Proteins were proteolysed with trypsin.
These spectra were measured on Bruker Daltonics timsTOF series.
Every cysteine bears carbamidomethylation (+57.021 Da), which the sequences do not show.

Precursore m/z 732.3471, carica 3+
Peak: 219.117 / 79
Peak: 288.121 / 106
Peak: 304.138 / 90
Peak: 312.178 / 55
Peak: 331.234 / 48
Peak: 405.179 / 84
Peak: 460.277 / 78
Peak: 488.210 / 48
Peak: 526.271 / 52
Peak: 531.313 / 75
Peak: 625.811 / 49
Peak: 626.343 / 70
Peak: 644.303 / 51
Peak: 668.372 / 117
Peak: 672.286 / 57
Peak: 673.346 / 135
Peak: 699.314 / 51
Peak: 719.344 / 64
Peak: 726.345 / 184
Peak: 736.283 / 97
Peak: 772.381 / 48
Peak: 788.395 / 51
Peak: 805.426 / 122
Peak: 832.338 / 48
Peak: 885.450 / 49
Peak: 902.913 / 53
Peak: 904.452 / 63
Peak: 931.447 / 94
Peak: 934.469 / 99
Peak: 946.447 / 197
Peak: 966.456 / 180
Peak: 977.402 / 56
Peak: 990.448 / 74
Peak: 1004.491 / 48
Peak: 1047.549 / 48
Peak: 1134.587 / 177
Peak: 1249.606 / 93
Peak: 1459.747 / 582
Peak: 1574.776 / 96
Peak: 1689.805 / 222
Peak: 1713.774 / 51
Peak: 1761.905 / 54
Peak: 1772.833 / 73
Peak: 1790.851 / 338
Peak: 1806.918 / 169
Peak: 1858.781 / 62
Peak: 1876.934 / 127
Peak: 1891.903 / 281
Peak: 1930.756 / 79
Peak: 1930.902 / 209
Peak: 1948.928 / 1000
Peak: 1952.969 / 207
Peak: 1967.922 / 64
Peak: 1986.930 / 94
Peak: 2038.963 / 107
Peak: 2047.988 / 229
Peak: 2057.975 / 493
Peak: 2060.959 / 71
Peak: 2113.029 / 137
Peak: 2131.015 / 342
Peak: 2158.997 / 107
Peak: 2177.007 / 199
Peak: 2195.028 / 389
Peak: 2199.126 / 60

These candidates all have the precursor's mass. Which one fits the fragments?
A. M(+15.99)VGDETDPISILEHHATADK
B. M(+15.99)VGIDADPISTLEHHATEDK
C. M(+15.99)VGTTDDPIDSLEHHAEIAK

(C)
Tally of matched b and y ions: 6 for A, 6 for B and 19 for C.

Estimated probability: 99%
Matched peaks: 219.117: a(2) | 331.234: y(3) | 405.179: b(4) | 460.277: y(4) | 488.210: b(5)-H2O | 531.313: y(5) | 668.372: y(6) | 672.286: b(7)-CH4SO | 673.346: y(12)-NH3²⁺ | 726.345: p-H2O³⁺ | 736.283: b(7) | 788.395: y(7)-NH3 | 805.426: y(7) | 934.469: y(8) | 946.447: y(17)²⁺ | 966.456: y(18)-NH3²⁺ | 1047.549: y(9) | 1134.587: y(10) | 1249.606: y(11) | 1459.747: y(13) | 1574.776: y(14) | 1689.805: y(15) | 1772.833: y(16)-H2O | 1790.851: y(16) | 1891.903: y(17) | 1930.902: y(18)-H2O | 1948.928: y(18) | 2047.988: y(19) | 2195.028: p